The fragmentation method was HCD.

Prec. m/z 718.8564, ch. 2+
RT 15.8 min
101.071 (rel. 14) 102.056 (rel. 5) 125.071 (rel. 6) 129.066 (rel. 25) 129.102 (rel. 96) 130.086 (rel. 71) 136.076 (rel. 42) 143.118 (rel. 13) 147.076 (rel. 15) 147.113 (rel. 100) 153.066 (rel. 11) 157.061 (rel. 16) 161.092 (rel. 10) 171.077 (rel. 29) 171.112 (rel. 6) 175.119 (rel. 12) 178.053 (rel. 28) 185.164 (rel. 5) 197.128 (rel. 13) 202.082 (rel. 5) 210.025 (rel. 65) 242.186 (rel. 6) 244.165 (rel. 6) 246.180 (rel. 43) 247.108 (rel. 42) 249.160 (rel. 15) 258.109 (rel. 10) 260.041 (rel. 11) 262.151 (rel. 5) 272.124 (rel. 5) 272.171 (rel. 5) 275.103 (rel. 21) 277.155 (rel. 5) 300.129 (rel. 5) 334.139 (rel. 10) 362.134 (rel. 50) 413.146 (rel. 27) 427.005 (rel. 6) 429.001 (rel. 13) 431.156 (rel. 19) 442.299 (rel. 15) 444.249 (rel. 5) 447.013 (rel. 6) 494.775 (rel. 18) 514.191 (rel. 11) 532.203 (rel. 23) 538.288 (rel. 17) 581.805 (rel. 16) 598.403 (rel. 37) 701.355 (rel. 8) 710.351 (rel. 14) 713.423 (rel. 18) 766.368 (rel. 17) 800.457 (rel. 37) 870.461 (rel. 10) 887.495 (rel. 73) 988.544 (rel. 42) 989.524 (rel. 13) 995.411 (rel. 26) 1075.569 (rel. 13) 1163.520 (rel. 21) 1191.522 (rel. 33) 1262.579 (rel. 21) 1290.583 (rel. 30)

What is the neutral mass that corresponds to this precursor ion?
1435.698 Da; that is (m/z − 1.00728) times 2.

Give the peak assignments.
101.07 [imm(Q)], 129.10 [y1-H2O], 130.09 [y1-NH3], 136.08 [imm(Y)], 147.11 [y1], 197.13 [PV internal], 246.18 [y2], 247.11 [a2], 275.10 [b2], 334.14 [a3], 362.13 [b3], 431.16 [b4-H2O], 442.30 [y4], 444.25 [y8^2+], 494.78 [y9^2+], 532.20 [b5-H2O], 538.29 [y10^2+], 581.81 [y11^2+], 598.40 [y5], 710.35 [prec-NH3^2+], 713.42 [y6], 800.46 [y7], 870.46 [y8-NH3], 887.50 [y8], 988.54 [y9], 995.41 [b9], 1075.57 [y10], 1191.52 [b11], 1290.58 [b12]

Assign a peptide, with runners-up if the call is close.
{"[Gln->pyro-Glu]-QYSSTSSDRPVVK": 0.99}